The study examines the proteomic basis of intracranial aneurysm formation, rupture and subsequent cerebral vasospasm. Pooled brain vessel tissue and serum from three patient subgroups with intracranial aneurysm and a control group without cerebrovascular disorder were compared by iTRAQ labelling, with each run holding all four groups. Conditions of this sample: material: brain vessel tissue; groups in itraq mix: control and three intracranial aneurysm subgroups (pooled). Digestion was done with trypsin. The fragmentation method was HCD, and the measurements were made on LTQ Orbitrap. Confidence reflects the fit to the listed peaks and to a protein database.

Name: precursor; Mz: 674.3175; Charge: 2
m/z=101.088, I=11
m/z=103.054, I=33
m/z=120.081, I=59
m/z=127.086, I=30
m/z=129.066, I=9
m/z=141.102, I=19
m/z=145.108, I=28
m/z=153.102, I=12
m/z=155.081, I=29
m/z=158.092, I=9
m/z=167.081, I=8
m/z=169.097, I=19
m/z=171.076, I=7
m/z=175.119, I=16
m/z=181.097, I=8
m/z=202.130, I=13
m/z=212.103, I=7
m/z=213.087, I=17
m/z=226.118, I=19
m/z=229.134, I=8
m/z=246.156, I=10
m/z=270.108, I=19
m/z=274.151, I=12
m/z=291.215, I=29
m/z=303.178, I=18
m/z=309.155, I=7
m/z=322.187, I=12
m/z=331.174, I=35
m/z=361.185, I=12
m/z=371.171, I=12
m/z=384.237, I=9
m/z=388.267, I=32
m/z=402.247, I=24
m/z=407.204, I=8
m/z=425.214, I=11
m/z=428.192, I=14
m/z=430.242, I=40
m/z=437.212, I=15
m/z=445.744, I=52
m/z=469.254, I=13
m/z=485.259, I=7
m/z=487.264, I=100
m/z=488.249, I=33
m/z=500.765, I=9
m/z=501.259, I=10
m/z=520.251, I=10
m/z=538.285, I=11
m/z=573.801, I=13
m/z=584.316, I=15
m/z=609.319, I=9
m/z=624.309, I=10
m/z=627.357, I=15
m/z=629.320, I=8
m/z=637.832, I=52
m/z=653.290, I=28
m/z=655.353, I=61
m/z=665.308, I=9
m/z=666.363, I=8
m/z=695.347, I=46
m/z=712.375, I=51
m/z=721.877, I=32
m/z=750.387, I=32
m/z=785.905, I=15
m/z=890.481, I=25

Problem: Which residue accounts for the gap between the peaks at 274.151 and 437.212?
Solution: The spacing of 163.061 matches tyrosine (Y), whose residue mass is 163.063.

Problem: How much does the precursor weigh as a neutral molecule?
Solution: 1346.620 Da, i.e. (m/z − 1.00728) × 2.

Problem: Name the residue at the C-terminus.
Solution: R, that is, arginine.

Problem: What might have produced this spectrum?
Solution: (+144.10)-EYTDASFTNR
Probability correct: 0.99

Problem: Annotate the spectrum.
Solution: imm F (120.081), cleaved tag (145.108), y1-NH3+ (158.092), y1+ (175.119), a1+ (246.156), b1+ (274.151), b2+ (437.212), b3-H2O+ (520.251), y5+ (624.309), b4+ (653.290), prec-H2O++ (665.308), y6+ (695.347)

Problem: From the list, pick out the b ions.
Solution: b1, b2 and b4.

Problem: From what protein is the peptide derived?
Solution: Ceruloplasmin (CP, P00450), residues 427 to 436.

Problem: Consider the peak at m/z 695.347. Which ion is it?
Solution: m/z: 695.347 | Ion: y6+ | Description: the last 6 residues (ASFTNR), charge 1+

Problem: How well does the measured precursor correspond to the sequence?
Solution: Compared with the calculated m/z (674.3185), the error amounts to -1.5 ppm.